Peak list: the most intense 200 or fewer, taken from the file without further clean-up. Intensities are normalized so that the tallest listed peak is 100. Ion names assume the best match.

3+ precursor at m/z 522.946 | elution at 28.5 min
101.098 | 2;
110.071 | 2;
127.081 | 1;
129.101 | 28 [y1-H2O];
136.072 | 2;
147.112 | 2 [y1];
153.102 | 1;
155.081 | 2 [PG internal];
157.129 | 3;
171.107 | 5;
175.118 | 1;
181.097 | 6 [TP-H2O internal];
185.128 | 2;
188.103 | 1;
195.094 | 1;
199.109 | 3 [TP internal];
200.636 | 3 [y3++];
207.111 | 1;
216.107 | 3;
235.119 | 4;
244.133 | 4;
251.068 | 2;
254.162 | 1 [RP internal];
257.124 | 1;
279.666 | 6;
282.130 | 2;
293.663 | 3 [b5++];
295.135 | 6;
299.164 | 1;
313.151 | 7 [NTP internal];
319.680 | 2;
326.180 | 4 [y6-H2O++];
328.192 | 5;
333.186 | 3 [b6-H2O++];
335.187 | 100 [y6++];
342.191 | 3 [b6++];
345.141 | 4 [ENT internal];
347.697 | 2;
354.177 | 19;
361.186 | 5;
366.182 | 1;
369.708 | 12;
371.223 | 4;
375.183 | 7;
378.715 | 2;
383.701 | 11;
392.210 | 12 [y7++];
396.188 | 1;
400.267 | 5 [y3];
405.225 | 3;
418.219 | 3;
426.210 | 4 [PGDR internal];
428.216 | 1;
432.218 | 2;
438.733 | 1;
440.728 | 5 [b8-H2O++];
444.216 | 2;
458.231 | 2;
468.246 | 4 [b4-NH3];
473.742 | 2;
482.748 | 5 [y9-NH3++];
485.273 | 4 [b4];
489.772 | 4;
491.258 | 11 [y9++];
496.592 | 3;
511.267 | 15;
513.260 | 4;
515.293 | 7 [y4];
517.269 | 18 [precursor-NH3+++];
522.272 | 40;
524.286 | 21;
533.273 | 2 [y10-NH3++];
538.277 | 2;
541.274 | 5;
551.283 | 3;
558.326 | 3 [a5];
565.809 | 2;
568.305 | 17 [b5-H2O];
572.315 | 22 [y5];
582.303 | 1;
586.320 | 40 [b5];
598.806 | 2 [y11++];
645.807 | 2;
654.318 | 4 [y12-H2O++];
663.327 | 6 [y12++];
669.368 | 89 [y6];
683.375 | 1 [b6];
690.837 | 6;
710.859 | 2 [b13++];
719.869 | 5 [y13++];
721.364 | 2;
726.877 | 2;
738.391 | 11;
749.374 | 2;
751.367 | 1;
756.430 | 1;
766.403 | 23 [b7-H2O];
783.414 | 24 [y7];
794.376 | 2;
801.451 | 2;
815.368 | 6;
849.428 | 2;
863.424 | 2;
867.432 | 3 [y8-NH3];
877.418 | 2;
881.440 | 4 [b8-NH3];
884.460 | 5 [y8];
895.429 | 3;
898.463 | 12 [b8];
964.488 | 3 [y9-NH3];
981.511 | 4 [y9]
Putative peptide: KIENTPTNPGDRPK
Match probability: 99%
Chemical formula: C66H111N21O23
Monoisotopic mass: 1565.8162 Da
Bonds covered: 12 of 13
Protein match: Peptidyl-prolyl cis-trans isomerase (HPBE_LOCUS18682, A0A183G9Q2)
Location: 185-198
Species: Heligmosomoides polygyrus
Measured neutral mass: 1565.816 Da
Order not shown by the fragments: R12-P13

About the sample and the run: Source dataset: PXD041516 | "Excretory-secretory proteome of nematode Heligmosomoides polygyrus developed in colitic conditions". The origin of the sample is Heligmosomoides polygyrus bakeri. The study compares the excretory-secretory proteins of Heligmosomoides polygyrus bakeri fourth-stage larvae, males and females, that developed in mice with dextran sulphate sodium-induced colitis or in untreated control mice. Larvae were collected six days after infection, cultured by sex, and their secreted proteins identified by LC-MS/MS. Recorded for this sample: material: excretory-secretory products; time: L4 stage (6 days post infection). Enzyme used for proteolysis: trypsin. The experiment used LTQ Orbitrap Elite as its mass spectrometer.